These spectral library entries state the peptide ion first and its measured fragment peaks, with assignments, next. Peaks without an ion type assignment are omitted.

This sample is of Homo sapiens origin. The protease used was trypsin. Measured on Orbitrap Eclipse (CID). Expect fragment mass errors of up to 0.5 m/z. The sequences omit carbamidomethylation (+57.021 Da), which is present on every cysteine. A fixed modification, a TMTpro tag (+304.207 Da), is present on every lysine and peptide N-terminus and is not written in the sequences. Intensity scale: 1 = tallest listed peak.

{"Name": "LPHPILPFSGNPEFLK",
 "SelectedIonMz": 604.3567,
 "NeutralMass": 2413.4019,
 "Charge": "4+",
 "data": [[418.3, 0.04, "b1"], [434.3, 0.09, "y1-NH3"], [451.3, 1.00, "y1"], [452.4, 0.14, "y1 M+1"], [469.4, 0.42, "y5^2+"], [564.5, 0.38, "y2"], [565.5, 0.08, "y2 M+1"], [652.3, 0.04, "b3"], [711.5, 0.29, "y3"], [712.5, 0.05, "y3 M+1"], [739.6, 0.90, "b11^2+"], [852.7, 0.49, "b13^2+"], [926.1, 0.25, "b14^2+"]]}
ID confidence: 0.99

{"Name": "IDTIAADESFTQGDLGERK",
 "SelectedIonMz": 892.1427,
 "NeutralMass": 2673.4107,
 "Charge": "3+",
 "data": [[418.3, 0.22, "b1"], [451.3, 0.23, "y1"], [454.0, 0.82, "y5^2+"], [533.4, 0.60, "b2"], [634.5, 0.48, "b3"], [729.5, 0.23, "b4-H2O"], [747.5, 0.52, "b4"], [748.5, 0.28, "b4 M+1"], [771.9, 0.41, "y11^2+"], [793.4, 0.34, "y4"], [818.5, 0.63, "b5"], [819.5, 0.24, "b5 M+1"], [906.7, 0.45, "y5"], [929.2, 0.34, "y14^2+"], [1004.6, 0.74, "b7"], [1005.6, 0.42, "b7 M+1"], [1062.8, 1.00, "y17-H2O^2+"], [1078.6, 0.59, "y7"], [1079.6, 0.22, "y7 M+1"], [1129.6, 1.00, "y18^2+"], [1133.7, 0.35, "b8"], [1307.8, 0.21, "y9"], [1768.8, 0.22, "b14"]]}
ID confidence: 0.99